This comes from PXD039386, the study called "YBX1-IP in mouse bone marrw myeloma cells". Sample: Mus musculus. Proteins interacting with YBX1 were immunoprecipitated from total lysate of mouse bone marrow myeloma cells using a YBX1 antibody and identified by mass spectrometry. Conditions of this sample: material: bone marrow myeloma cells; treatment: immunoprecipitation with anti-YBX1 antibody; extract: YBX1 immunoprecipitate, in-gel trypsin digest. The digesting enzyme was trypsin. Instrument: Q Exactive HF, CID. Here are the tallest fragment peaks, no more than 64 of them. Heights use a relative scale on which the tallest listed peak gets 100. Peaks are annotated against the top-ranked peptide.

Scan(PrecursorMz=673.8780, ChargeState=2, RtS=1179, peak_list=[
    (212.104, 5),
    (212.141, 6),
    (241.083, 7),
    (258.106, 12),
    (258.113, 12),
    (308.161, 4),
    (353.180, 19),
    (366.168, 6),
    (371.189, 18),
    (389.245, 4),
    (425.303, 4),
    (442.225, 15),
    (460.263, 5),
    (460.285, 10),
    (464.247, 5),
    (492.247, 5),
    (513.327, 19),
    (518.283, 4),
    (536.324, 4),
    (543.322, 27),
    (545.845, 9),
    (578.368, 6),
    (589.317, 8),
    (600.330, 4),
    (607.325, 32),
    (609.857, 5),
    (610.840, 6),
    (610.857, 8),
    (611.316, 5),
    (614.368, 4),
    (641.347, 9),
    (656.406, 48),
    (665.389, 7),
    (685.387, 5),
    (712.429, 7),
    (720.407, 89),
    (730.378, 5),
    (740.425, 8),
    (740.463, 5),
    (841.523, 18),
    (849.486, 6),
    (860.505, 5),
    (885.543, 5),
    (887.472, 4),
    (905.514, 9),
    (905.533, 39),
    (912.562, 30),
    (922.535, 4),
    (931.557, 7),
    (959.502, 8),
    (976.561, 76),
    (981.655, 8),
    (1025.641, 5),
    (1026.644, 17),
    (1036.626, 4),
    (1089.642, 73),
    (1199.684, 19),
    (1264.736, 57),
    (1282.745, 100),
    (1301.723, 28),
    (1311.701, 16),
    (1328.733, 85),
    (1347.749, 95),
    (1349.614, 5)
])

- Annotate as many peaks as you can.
  y3+ 389.245, y4+ 460.285, y5+ 607.325, y6+ 720.407, y7+ 905.533, y8+ 976.561, y9+ 1089.642, b2+ 258.106, b3+ 371.189, b4+ 442.225, b6+ 740.425, b7+ 887.472, y5-CH4SO+ 543.322, y5-H2O+ 589.317, y6-CH4SO+ 656.406, y7-CH4SO+ 841.523, y8-CH4SO+ 912.562, y9-CH4SO+ 1025.641, y9-H2O++ 536.324, y10-H2O+ 1199.684, b2-NH3+ 241.083, b3-H2O+ 353.180, a6+ 712.429

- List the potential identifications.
  EQLAK(+57.02)LM(+15.99)ATLR
Match probability: 90%

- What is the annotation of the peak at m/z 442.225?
  m/z 442.225 = b4+; the first 4 residues (EQLA), charge 1+.